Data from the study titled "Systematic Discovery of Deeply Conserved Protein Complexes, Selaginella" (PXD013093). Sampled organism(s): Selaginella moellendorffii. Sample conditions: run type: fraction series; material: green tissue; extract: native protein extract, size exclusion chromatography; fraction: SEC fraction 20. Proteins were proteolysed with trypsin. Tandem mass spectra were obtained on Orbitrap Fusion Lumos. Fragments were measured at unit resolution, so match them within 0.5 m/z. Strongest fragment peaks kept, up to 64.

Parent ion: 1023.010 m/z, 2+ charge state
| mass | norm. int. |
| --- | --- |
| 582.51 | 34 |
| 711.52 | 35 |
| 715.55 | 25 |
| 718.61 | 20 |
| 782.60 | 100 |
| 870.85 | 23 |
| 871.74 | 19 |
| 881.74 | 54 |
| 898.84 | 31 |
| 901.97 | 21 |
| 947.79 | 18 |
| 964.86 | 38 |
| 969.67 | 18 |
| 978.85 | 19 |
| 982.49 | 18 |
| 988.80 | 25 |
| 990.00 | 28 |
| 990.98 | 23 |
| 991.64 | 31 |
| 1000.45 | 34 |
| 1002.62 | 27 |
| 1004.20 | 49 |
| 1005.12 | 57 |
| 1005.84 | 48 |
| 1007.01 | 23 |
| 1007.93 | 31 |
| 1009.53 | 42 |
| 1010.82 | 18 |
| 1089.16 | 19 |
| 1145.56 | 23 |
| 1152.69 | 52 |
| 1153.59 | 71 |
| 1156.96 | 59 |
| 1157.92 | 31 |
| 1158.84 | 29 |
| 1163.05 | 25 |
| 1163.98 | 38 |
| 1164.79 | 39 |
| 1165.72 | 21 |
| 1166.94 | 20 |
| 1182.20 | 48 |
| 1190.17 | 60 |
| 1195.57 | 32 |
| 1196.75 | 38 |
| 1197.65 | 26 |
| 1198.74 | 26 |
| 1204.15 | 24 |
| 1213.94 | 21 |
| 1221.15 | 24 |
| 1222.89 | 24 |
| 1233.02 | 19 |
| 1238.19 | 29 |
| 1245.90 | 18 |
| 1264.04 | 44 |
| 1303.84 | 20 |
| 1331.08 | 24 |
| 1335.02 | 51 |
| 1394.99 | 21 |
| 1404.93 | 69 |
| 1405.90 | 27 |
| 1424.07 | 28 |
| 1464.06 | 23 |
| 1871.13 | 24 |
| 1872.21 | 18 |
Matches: {"DVAELITM[+15.9949]QFVAEM[+15.9949]FLR": 0.98}
Calculated mass: 2044.0009 Da; Intensity explained: 33%; Bond coverage: 8 of 16; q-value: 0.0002; Observed mass: 2044.005 Da; Order not shown by the fragments: D1-I6, Q9-F10, M14-L16
Fragment ions: 582.51 (y4), 711.52 (y5), 782.60 (y6), 881.74 (y7), 1010.82 (y8-H2O), 1156.96 (y9), 1157.92 (y9 iso1), 1164.79 (b10), 1165.72 (b10 iso1), 1245.90 (b11-H2O), 1264.04 (b11), 1303.84 (y10), 1335.02 (b12), 1404.93 (y11), 1405.90 (y11 iso1), 1464.06 (b13), 1871.13 (b16), 1872.21 (b16 iso1)